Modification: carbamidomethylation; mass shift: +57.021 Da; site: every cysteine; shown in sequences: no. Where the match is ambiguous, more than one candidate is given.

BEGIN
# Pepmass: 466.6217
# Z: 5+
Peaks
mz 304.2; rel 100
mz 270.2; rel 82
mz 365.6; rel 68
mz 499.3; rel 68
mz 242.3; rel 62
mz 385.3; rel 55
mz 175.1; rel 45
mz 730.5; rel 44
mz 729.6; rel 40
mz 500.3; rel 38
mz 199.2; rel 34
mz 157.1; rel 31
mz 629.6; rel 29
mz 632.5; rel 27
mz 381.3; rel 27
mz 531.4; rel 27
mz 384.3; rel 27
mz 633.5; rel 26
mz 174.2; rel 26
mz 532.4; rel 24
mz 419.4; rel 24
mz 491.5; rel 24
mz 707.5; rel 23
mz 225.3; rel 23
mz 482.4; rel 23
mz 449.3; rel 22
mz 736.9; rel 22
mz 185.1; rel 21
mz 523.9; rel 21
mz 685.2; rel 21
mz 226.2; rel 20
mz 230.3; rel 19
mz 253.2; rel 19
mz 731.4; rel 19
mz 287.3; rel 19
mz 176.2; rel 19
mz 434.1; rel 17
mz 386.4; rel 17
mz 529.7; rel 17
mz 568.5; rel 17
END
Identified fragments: y2 (304.2) | b2 (270.2) | b4 (499.3) | a2 (242.3) | y1 (175.1) | y6 (730.5) | y1-18 (157.1) | y10(2+) (629.6) | b3 (384.3) | y12(2+) (736.9) | y6 13C (731.4)
Candidates:
  RINN(+0.98)EDNSQFKDHPTLN(+0.98)ER	low
  RIN(+0.98)NEDNSQFKDHPTLN(+0.98)ER	low
  RINNEDN(+0.98)SQFKDHPTLN(+0.98)ER	very low
The fragments leave the site open.
Protein's organism: Homo sapiens

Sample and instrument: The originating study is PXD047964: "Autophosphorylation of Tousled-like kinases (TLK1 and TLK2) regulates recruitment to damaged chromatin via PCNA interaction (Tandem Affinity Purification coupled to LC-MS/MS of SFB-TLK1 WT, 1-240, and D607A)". Species: Homo sapiens. Experimental condition: strain: HEK293T; material: cells; treatment: tandem affinity purification with SFB-TLK1 bait; extract: streptavidin and S-protein affinity purified complexes. Protein digestion was performed with trypsin. Instrument for these spectra: Orbitrap Fusion Lumos. Expect fragment mass errors of up to 0.5 m/z.